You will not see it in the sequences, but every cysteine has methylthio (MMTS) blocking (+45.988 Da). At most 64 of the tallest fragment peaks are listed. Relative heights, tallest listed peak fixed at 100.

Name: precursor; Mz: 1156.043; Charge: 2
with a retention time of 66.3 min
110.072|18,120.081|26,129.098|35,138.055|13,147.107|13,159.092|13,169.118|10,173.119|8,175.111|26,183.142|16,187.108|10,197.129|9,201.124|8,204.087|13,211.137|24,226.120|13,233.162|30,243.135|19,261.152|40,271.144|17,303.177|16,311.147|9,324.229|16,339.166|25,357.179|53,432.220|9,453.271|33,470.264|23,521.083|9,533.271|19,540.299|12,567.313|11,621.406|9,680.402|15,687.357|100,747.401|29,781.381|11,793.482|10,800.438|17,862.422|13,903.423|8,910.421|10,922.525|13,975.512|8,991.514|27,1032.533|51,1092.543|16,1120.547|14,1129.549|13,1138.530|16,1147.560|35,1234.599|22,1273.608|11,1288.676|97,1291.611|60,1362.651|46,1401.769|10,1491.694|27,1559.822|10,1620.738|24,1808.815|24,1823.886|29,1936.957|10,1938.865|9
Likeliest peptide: FIIEGMEEAGSN(+0.98)GLDTLTEQR (prob. 99%)
PTMs: deamidation on N12; Calculated mass: 2310.0686 Da; Share of listed intensity explained: 32%; Bond coverage: 13 of 20; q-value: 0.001; Measured neutral mass: 2310.071 Da; Order not fixed by the main ion series: F1-M6, T16-L17, Q20-R21
Marked peaks: 120.08 immonium F, 233.16 a2, 303.18 y2, 432.22 y3, 533.27 y4, 747.40 y6, 862.42 y7, 975.51 y8, 1032.53 y9, 1129.55 y10-H2O, 1147.56 y10, 1234.60 y11, 1273.61 y12-H2O, 1291.61 y12, 1362.65 y13, 1491.69 y14, 1620.74 y15

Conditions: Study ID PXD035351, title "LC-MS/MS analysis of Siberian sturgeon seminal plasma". The sample was prepared from Acipenser baerii. Proteomic characterisation of seminal plasma from mature male Siberian sturgeon after hormone-induced spermiation, combining gel-free LC-MS/MS with 2DE and blue native/SDS-PAGE. There are no experimental groups; six males were sampled and each sample was acquired over several MS1 scan ranges. Sample conditions: material: seminal plasma; treatment: LH-RH injection. Cleavage enzyme: trypsin. For these measurements the instrument was Orbitrap Exploris 480.